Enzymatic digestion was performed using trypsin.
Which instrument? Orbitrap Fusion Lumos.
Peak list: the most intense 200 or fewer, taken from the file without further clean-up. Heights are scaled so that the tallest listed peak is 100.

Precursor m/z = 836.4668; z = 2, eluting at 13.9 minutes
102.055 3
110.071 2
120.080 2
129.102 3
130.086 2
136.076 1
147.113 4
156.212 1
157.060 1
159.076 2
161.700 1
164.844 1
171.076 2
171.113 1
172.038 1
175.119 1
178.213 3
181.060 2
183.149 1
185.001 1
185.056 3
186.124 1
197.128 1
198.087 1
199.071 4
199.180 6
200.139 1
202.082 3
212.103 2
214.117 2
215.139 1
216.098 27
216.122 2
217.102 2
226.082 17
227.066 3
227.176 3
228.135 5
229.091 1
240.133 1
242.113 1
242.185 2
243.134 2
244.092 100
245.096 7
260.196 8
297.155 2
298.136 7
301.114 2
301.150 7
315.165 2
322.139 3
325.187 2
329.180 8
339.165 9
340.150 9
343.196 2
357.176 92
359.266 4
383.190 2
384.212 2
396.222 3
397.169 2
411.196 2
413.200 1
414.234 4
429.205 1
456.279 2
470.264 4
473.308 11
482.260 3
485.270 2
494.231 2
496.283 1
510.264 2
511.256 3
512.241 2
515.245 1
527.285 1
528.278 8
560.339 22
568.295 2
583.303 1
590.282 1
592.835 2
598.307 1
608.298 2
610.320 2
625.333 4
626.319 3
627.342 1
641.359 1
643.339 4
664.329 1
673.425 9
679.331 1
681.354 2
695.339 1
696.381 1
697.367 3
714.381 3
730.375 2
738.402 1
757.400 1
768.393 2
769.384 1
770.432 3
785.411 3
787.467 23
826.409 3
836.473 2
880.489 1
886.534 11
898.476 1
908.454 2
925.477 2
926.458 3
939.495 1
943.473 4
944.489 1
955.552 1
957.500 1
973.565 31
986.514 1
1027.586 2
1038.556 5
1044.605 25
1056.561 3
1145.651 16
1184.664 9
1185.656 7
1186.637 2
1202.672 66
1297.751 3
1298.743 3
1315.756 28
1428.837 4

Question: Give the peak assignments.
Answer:
m/z 147.11: y(1) +K
m/z 260.20: y(2) +L
m/z 359.27: y(3) +V
m/z 473.31: y(4) +N
m/z 560.34: y(5) +S
m/z 673.43: y(6) +L
m/z 787.47: y(7) +N
m/z 886.53: y(8) +V
m/z 973.57: y(9) +S
m/z 1044.61: y(10) +A
m/z 1145.65: y(11) +T
m/z 1202.67: y(12) +G
m/z 1315.76: y(13) +L
m/z 1428.84: y(14) +L
m/z 244.09: b(2) +NE
m/z 357.18: b(3) +L
m/z 470.26: b(4) +L
m/z 527.29: b(5) +G
m/z 129.10: y(1)-H2O
m/z 130.09: y(1)-NH3
m/z 242.19: y(2)-H2O
m/z 456.28: y(4)-NH3
m/z 770.43: y(7)-NH3
m/z 955.55: y(9)-H2O
m/z 1027.59: y(10)-NH3
m/z 1184.66: y(12)-H2O
m/z 592.84: y(12)-H2O^2
m/z 1297.75: y(13)-H2O
m/z 226.08: b(2)-H2O
m/z 227.07: b(2)-NH3
m/z 339.17: b(3)-H2O
m/z 340.15: b(3)-NH3
m/z 610.32: b(6)-H2O
m/z 681.35: b(7)-H2O
m/z 768.39: b(8)-H2O
m/z 216.10: a(2)
m/z 329.18: a(3)
m/z 159.08: int GT
m/z 171.11: int LG
m/z 186.12: int VN-CO
m/z 199.18: int LL-CO
m/z 200.14: int NL-CO
m/z 202.08: int SN
m/z 214.12: int VN
m/z 215.14: int EL-CO
m/z 227.18: int LL
m/z 228.14: int NL
m/z 243.13: int EL
m/z 297.16: int NLS-H2O
m/z 301.15: int SVN
m/z 315.17: int NLS
m/z 343.20: int LGTA
m/z 414.23: int SVNL
m/z 429.21: int NLSN
m/z 102.06: immonium E
m/z 217.10: a(2)+i
m/z 245.10: b(2)+i

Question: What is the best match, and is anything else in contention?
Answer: NELLGTASVNLSNVLK (very strong)